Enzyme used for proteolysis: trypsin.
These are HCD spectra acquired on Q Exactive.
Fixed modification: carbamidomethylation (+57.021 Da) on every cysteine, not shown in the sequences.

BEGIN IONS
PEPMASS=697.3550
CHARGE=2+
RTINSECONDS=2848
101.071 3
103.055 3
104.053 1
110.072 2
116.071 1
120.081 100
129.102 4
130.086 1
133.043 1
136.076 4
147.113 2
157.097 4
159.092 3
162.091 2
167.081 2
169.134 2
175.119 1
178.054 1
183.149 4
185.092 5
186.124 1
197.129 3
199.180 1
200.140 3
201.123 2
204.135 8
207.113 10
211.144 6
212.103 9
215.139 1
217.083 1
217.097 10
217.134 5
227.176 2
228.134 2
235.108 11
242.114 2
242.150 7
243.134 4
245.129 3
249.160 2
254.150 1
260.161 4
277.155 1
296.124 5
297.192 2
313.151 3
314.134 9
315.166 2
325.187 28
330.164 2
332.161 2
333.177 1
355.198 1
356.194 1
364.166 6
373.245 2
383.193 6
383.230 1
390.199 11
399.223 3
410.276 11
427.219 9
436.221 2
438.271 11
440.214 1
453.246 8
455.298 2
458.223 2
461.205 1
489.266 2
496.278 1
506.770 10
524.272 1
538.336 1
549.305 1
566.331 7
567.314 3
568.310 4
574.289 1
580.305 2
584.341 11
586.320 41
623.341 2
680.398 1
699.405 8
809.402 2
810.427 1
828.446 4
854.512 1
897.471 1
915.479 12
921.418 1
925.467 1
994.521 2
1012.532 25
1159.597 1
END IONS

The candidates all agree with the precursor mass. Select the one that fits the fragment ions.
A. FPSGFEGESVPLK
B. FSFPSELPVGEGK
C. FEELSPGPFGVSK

The answer is B. b and y ions with a match: 3 for A, 14 for B and 1 for C.

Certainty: firm, 99%
Fragment matches: 120.081 Imm-F | 129.102 y1-H2O | 130.086 y1-NH3 | 147.113 y1 | 157.097 int. VG | 167.081 int. PS-H2O | 169.134 int. PV-CO | 183.149 int. LP-CO | 185.092 int. PS | 186.124 y2-H2O | 197.129 int. PV | 204.135 y2 | 207.113 a2 | 211.144 int. LP | 215.139 int. EL-CO | 217.083 int. SE | 217.097 b2-H2O | 217.134 int. FP-CO | 235.108 b2 | 243.134 int. EL | 245.129 int. FP | 254.150 int. PVG | 296.124 int. PSE-H2O | 314.134 int. PSE | 315.166 y3-H2O | 330.164 int. SEL | 332.161 int. SFP | 333.177 y3 | 364.166 b3-H2O | 383.193 int. PVGE | 390.199 y4 | 427.219 int. PSEL | 440.214 int. PVGEG | 461.205 int. FPSE | 489.266 y5 | 506.770 y10 2+ | 524.272 int. PSELP | 568.310 y6-H2O | 580.305 y11 2+ | 586.320 y6 | 623.341 int. PSELPV | 699.405 y7 | 828.446 y8 | 897.471 y9-H2O | 915.479 y9 | 994.521 y10-H2O | 1012.532 y10 | 1159.597 y11